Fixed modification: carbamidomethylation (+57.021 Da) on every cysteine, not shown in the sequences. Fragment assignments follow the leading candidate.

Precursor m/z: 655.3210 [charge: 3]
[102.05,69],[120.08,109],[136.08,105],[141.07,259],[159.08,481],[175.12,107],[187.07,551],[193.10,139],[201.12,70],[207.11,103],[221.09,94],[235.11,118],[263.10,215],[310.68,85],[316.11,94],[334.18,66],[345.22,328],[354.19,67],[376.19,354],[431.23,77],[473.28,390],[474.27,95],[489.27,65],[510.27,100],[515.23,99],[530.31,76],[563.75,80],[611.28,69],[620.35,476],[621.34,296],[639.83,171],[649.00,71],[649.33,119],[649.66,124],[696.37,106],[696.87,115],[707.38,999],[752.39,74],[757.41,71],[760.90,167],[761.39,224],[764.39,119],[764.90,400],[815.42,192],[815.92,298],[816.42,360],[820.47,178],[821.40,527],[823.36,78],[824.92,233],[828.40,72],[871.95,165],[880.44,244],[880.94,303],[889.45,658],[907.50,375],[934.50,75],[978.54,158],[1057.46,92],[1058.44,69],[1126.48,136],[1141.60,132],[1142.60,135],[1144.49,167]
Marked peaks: 175.12: y(1), 345.22: y(3), 473.28: y(4), 620.35: y(5), 310.68: y(5)(2+), 707.38: y(6), 354.19: y(6)(2+), 820.47: y(7), 907.50: y(8), 978.54: y(9), 1141.60: y(10), 639.83: y(11)(2+), 696.37: y(12)(2+), 760.90: y(13)(2+), 824.92: y(14)(2+), 889.45: y(15)(2+), 187.07: b(2), 316.11: b(3), 823.36: b(7), 1057.46: b(9), 1144.49: b(10), 752.39: y(13)-NH3(2+), 815.92: y(14)-H2O(2+), 816.42: y(14)-NH3(2+), 880.44: y(15)-H2O(2+), 880.94: y(15)-NH3(2+), 1126.48: b(10)-H2O, 563.75: b(10)-H2O(2+), 159.08: a(2), 201.12: int SL, 207.11: int YA-CO, 235.11: int YA, 102.05: imm. E, 120.08: imm. F, 136.08: imm. Y, 696.87: y(12)(2+) 13C, 761.39: y(13)(2+) 13C, 1142.60: y(10) 13C
Rank 1: GEEQELHYASLSFQGLR 0.99
Molecular formula: C86H130N24O29 | Monoisotopic mass: 1962.9436 Da | Precursor mass error: -1.2 ppm | Share of listed intensity explained: 68% | Bonds covered: 14 of 16

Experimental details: The sample: run type: standard. Fragmentation used: HCD. Material: synthetic peptides.